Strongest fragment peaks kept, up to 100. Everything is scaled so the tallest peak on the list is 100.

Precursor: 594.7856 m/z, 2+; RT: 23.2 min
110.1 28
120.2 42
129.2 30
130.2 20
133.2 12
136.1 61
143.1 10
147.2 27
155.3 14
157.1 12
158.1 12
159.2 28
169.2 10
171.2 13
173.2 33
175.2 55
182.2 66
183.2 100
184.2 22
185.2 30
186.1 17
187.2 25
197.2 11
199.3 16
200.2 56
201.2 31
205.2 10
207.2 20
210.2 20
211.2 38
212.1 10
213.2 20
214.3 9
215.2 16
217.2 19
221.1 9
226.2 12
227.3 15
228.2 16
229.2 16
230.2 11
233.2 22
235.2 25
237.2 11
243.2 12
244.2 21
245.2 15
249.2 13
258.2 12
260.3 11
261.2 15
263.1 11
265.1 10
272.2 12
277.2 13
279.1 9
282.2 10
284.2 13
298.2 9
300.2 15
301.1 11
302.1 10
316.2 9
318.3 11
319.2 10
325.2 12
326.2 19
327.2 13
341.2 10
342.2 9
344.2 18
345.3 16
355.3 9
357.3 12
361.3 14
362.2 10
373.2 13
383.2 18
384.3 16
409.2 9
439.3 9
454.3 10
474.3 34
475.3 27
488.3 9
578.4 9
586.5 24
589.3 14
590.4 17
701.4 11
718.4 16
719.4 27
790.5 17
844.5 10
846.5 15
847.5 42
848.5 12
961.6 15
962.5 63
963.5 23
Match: QVDGAEDLWR (0.99)
Mods: none
Elemental formula: C51H77N15O18
Monoisotopic mass: 1187.5571 Da
Error: -0.4 ppm
Intensity explained: 20%
Backbone bonds with an ion: 7 of 9
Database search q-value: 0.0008
Protein match: Cytochrome b5-related protein (LOC413264, A0A7M7MLX6)
Location: 33-42
Protein's organism: Apis mellifera
Peak identities: 175.2: y1, 361.3: y2, 474.3: y3, 589.3: y4, 718.4: y5, 846.5: y7, 961.6: y8, 228.2: b2, 157.1: y1-18, 210.2: b2-18, 211.2: b2-17, 325.2: b3-18, 326.2: b3-17, 383.2: b4-17, 200.2: a2, 159.2: immonium W

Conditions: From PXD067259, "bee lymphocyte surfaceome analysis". The sample comes from Apis mellifera. Sample details: material: hemocytes; extract: cell-surface tryptic shaving peptides. Digestion of the proteins employed trypsin. MS2 spectra: HCD, acquired on Orbitrap Exploris 240. The fragment scans are low resolution (about ±0.5 m/z).